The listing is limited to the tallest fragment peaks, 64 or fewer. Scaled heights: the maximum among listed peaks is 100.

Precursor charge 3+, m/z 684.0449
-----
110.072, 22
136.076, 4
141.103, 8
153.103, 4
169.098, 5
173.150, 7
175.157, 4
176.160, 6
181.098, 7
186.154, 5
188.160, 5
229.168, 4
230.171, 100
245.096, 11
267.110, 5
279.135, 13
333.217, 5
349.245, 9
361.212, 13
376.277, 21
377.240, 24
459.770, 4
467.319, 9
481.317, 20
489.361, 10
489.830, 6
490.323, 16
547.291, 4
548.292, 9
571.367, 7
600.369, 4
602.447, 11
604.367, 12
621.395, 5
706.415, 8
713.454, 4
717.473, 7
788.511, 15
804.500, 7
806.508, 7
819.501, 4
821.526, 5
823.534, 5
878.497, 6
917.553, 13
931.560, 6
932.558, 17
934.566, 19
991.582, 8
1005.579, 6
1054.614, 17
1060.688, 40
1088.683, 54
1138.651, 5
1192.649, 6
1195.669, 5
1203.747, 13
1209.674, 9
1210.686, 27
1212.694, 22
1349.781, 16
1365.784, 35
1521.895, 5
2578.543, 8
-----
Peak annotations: 376.28 [y1], 489.36 [y2], 602.45 [y3], 717.47 [y4], 788.51 [y5], 917.55 [y6], 1054.61 [y7], 1521.90 [y12], 169.10 [b2], 141.10 [a2], 110.07 [imm H], 230.17 [cleaved tag]
Call: APM[Oxidation]VNPTLGVHEADLLK[TMT6plex], 0.99
Mods: oxidation on M3 and a TMT 6/10/11-plex tag on K17
Calculated monoisotopic mass: 2049.1132 Da
Precursor error: -0.1 ppm
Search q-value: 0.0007
Source protein: NAD(P) transhydrogenase, mitochondrial (NNT, Q13423)
Taxon: Homo sapiens
Measured neutral mass: 2049.113 Da
Residues the ladder does not order: A1-P2, M3-N5, P6-V10

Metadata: Organism of origin: Homo sapiens. Conditions of this sample: strain: iPSC line with NKX2-1 GFP and SFTPC tdTomato reporters; material: iPSC-derived alveolar epithelial type 2 cells; genotype: doxycycline-inducible KRAS G12D in AAVS1; extract: whole proteome; tmt mix: doxycycline vs vehicle. Proteins were digested with trypsin. MS/MS acquired on Q Exactive HF-X. Where isotope peaks gave a fragment's charge, it was converted to its singly charged m/z.